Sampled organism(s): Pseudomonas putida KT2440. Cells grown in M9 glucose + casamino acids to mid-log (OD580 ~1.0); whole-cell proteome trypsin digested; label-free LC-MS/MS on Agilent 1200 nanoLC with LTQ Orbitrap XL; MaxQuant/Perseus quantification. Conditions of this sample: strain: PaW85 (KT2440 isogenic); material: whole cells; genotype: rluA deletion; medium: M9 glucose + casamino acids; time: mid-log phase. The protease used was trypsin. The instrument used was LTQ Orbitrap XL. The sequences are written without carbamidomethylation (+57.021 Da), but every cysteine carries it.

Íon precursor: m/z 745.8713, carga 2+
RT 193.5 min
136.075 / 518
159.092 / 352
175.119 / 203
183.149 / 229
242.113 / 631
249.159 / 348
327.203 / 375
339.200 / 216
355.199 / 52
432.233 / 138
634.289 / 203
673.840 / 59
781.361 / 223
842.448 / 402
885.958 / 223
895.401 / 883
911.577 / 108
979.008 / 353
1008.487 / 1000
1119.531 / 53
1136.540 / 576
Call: SGPLQLNFSDAWR (firm)
Monoisotopic mass: 1489.7314 Da
Backbone bonds with an ion: 9 of 12
Protein match: Glucose-6-phosphate 1-dehydrogenase (zwfA, Q88P31)
Residues: 399-411
Precursor neutral mass: 1489.728 Da
Interpreted peaks:
W immonium 159.092
y1 175.119
b3 242.113
a4 327.203
internal PLQ 339.200
b4 355.199
y3 432.233
y5 634.289
y11 2+ 673.840
y6 781.361
y7 895.401
y8 1008.487
y9 1136.540